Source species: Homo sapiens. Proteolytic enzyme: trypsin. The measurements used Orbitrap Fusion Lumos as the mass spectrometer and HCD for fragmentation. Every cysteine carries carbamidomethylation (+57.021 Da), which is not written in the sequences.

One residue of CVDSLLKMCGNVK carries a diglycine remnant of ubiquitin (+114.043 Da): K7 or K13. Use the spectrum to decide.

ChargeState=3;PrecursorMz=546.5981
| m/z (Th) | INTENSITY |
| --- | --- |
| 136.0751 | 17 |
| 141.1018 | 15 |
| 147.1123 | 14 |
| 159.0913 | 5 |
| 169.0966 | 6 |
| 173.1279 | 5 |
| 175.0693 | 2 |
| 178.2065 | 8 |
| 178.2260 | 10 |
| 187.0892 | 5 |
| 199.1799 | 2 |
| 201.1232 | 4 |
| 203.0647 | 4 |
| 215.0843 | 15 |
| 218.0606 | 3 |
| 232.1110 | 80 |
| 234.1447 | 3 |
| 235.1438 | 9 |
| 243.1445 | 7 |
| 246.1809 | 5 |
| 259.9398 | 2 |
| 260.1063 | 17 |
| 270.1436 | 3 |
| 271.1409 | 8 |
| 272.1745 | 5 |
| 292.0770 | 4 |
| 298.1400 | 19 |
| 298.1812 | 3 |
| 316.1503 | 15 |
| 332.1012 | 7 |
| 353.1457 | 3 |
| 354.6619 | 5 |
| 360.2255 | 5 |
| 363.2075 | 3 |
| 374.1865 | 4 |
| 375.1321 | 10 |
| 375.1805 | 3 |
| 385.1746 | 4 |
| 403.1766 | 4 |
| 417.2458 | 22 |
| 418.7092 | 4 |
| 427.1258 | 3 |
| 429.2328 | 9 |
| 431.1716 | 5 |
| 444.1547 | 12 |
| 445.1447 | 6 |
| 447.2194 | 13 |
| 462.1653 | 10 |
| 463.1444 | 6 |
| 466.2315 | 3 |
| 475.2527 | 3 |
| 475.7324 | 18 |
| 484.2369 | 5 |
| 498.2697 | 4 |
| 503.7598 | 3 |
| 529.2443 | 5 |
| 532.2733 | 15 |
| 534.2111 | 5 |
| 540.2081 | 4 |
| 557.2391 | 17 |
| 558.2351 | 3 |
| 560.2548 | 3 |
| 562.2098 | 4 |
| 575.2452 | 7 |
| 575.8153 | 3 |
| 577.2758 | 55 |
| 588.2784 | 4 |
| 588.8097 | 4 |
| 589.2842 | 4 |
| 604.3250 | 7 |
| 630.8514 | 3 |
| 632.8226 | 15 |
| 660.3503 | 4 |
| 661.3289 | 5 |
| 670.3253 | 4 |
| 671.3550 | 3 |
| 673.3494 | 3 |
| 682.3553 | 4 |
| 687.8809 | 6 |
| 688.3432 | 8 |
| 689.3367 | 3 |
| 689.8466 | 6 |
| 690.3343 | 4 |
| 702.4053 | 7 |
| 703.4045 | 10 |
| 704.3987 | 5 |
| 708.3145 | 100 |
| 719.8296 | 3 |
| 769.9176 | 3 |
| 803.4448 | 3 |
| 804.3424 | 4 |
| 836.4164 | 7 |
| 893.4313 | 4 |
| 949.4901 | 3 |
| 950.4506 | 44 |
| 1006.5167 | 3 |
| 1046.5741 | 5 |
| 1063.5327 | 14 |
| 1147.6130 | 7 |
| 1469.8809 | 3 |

site: K7 | peptide: CVDSLLK[+114.0429]MCGNVK. The modification must be on K7, not on K13, to fit y4 at 417.2458, y5 at 577.2758 and y6 at 708.3145.

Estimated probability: 99%
Peak identities: [(147.1123, "y1"), (173.1279, "internal SL-CO"), (175.0693, "internal DS-CO"), (201.1232, "internal SL"), (203.0647, "internal DS"), (218.0606, "internal CG"), (232.1110, "a2"), (246.1809, "y2"), (260.1063, "b2"), (271.1409, "internal GNV"), (292.0770, "internal MC"), (298.1400, "internal DSL-H2O"), (316.1503, "internal DSL"), (332.1012, "internal CGN"), (354.6619, "y6 2+"), (360.2255, "y3"), (374.1865, "internal K[+114.0429]M"), (375.1321, "b3"), (417.2458, "y4"), (429.2328, "internal DSLL"), (431.1716, "internal CGNV"), (444.1547, "b4-H2O"), (462.1653, "b4"), (463.1444, "internal MCGN"), (475.7324, "y7 2+"), (532.2733, "y8 2+"), (557.2391, "b5-H2O"), (560.2548, "y5-NH3"), (575.2452, "b5"), (577.2758, "y5"), (588.8097, "y9 2+"), (670.3253, "b6-H2O"), (688.3432, "b6"), (689.8466, "y11 2+"), (708.3145, "y6"), (950.4506, "y7"), (1063.5327, "y8")]